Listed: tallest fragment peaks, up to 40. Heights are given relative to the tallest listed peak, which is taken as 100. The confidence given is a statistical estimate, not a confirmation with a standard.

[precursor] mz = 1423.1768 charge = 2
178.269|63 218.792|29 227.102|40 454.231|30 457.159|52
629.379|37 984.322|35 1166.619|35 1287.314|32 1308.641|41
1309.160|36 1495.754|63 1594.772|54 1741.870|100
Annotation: 1741.870 y15, 1495.754 y13, 457.159 b4, 227.102 internal PE, 629.379 y5, 1166.619 y10, 454.231 internal PEVQ
Best candidate: DDPEVQFSWFVDDVEVHTAQTKPR, probability 60%
Observed mass: 2844.339 Da

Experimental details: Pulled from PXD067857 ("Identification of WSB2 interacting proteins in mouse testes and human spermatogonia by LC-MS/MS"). The study covers Homo sapiens and Mus musculus. Experimental condition: material: testis lysate; treatment: control IgG pull-down. The protease here was trypsin. Run on Orbitrap Fusion Lumos. Fragment peaks have been charge-reduced to 1+ wherever their charge could be determined.